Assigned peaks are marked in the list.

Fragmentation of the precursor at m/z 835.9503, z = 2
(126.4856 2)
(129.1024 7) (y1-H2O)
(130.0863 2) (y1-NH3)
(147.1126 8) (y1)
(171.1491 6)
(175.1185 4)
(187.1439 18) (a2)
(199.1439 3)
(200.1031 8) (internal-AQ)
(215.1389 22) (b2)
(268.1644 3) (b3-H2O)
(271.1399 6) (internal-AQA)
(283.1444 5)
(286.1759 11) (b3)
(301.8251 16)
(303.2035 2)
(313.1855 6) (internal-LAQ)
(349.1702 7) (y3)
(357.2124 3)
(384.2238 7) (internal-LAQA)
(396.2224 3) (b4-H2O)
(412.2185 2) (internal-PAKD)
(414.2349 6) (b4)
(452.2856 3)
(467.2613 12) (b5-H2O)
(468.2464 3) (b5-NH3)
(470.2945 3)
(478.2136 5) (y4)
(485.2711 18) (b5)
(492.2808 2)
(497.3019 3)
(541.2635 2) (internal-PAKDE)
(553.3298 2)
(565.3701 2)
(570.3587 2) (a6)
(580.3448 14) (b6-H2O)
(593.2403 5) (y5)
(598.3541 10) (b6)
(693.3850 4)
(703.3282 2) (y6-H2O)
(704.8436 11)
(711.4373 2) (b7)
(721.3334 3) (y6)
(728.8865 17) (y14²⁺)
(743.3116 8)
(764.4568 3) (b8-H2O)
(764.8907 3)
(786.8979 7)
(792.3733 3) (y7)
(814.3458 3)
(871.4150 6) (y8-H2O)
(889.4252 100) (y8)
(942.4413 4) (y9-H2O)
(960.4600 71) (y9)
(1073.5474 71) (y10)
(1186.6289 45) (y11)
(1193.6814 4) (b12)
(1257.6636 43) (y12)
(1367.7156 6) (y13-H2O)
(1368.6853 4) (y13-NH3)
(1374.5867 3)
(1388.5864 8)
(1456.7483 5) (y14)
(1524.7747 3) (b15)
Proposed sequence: TLAQALLAPAKDESDK
Match probability: 0.99
Chemical formula: C72H123N19O26
Theoretical neutral mass: 1669.8887 Da
Precursor error: -1.6 ppm
Matched intensity: 85%
Backbone bonds with an ion: 13 of 15
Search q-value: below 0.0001
Species: Sordaria macrospora
Observed mass: 1669.886 Da

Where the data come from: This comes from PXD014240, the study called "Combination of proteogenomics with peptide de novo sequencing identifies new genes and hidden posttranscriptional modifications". Species: Sordaria macrospora. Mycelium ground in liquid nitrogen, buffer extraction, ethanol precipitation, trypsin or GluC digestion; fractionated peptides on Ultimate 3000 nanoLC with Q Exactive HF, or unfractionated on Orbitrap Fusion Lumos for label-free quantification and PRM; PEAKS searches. Sample conditions: strain: R19027 (wild type); genotype: wild type; genome: PRJNA391581; material: mycelium; time: 7 days; medium: BMM liquid medium; method: trypsin digestion, pH 8. The digest was prepared with trypsin.